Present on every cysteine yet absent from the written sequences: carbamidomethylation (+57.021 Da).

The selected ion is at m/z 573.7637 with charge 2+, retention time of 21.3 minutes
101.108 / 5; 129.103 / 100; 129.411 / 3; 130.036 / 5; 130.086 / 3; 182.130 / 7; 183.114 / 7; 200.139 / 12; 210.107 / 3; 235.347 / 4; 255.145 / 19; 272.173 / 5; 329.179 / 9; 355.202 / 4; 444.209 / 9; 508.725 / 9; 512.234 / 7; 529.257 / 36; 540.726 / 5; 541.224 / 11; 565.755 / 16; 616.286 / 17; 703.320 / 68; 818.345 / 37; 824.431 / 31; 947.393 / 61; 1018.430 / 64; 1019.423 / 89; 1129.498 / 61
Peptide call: KAEDSSPCPR [99%]
Modifications: only the fixed ones | Elemental formula: C45H75N15O18S | Intensity explained: 51% | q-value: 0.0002 | Neutral mass: 1145.513 Da | Residues the ladder does not order: P7-C8, P9-R10
Annotation:
101.108  a1
182.130  b2-H2O
183.114  b2-NH3
200.139  b2
255.145  y2-NH3
272.173  y2
329.179  b3
444.209  b4
512.234  y4-NH3
529.257  y4
616.286  y5
703.320  y6
818.345  y7
947.393  y8
1018.430  y9

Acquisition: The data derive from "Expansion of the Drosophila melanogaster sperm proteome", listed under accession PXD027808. Sample species: Drosophila melanogaster. Sample conditions: strain: w1118; material: sperm from seminal vesicles; time: 7 days old; medium: cornmeal medium. The digesting enzyme was trypsin. Measurements were performed with Q Exactive as the instrument.